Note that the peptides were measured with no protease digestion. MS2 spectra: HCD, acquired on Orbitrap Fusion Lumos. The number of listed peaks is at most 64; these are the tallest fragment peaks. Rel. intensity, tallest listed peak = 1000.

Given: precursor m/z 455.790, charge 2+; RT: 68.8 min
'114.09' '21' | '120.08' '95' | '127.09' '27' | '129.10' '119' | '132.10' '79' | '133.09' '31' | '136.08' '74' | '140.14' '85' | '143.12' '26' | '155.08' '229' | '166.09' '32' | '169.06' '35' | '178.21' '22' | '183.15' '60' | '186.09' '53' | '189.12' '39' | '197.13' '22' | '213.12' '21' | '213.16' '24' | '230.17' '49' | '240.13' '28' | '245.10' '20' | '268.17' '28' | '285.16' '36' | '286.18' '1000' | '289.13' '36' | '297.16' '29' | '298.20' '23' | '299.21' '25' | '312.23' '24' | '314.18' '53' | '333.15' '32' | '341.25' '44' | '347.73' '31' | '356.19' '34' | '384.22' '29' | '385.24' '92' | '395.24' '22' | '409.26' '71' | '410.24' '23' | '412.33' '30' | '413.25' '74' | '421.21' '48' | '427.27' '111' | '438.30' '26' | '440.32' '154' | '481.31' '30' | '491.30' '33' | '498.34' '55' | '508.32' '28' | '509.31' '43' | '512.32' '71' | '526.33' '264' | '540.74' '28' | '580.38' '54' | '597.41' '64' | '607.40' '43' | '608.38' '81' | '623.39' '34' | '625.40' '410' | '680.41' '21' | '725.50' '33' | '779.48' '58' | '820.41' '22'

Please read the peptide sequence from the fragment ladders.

Precursor neutral mass is 909.565 Da (m/z 455.790, charge state 2+).

Beginning at water plus a proton (19.018), read the y ions from the C-terminus:
y1 132.10: +113.08 = L/I
y2 189.12: +57.02 = G
y3 286.18: +97.06 = P
y4 385.24: +99.06 = V
y? 725.50: +340.26 = a gap (residues unknown)
From: last y ion; to: whole peptide (MH+); difference: 185.07 = a gap that may be A + N, or G + Q (this step gives no order)

b series, reading in from the N-terminus, initial value a proton (1.007):
b2 186.09: +185.08 = a gap that may be A + N, or G + Q (this step gives no order)
b3 314.18: +128.09 = K
b4 427.27: +113.09 = L/I
b5 526.33: +99.06 = V
b6 625.40: +99.07 = V
b8 779.48: +154.08 = a gap that may be G + P (this step gives no order)
Last b ion to whole peptide (MH+, less water): 113.08 = L/I

Putting the steps together: [gap 185.08]KLVVPGL. This is not a full sequence. Leu and Ile weigh the same, so both are written L.

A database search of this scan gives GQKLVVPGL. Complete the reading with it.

The gap of 185.08 is GQ, calculated 185.080.
Peptide mass: 909.565 Da (calculated).

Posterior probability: 99%
What each peak is: 132.10 (y1), 189.12 (y2), 286.18 (y3), 385.24 (y4), 725.50 (y7), 186.09 (b2), 314.18 (b3), 427.27 (b4), 526.33 (b5), 625.40 (b6), 779.48 (b8), 114.09 (y1-H2O), 268.17 (y3-H2O), 169.06 (b2-NH3), 297.16 (b3-NH3), 409.26 (b4-H2O), 410.24 (b4-NH3), 508.32 (b5-H2O), 509.31 (b5-NH3), 607.40 (b6-H2O), 608.38 (b6-NH3), 498.34 (a5), 597.41 (a6), 127.09 (PG-CO internal), 155.08 (PG internal), 197.13 (VP internal), 213.16 (LV internal), 312.23 (LVV internal), 341.25 (KLV internal), 440.32 (KLVV internal)